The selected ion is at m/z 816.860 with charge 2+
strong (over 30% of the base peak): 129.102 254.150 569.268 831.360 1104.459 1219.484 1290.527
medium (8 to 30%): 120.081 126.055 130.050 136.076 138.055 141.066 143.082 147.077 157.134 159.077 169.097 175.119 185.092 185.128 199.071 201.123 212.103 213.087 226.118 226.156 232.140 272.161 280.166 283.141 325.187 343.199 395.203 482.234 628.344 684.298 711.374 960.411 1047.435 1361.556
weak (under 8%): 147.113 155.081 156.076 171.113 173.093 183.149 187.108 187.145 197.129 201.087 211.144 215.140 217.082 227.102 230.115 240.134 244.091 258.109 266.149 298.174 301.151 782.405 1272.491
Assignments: 175.12 (y1+); 232.14 (y2+); 395.20 (y3+); 482.23 (y4+); 569.27 (y5+); 684.30 (y6+); 831.36 (y7+); 960.41 (y8+); 1047.44 (y9+); 1104.46 (y10+); 1219.48 (y11+); 1290.53 (y12+); 1361.56 (y13+); 159.08 (b2+); 272.16 (b3+); 343.20 (b4+); 141.07 (b2-H2O+); 254.15 (b3-H2O+); 325.19 (b4-H2O+); 143.08 (int(AA)); 157.13 (int(LA-CO)); 185.13 (int(LA)); 187.15 (int(TL-CO)); 197.13 (int(TL-H2O)); 199.07 (int(SE-H2O)); 215.14 (int(TL)); 217.08 (int(SE)); 244.09 (int(ADG)); 258.11 (int(AAD)); 120.08 (Imm-F); 136.08 (Imm-Y)
Putative peptide: GTLAADGSEFDSSYGR
Confidence: almost certain
Modified residues: none
Molecular formula: C68H101N19O28
Measured neutral mass: 1631.705 Da
Residues the ladder does not order: G1-T2

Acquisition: Conditions of this sample: material: conidial surface peptides (trypsin shaving); medium: potato dextrose agar. The protein sample was treated with trypsin for digestion. Analysis was carried out on Q Exactive HF.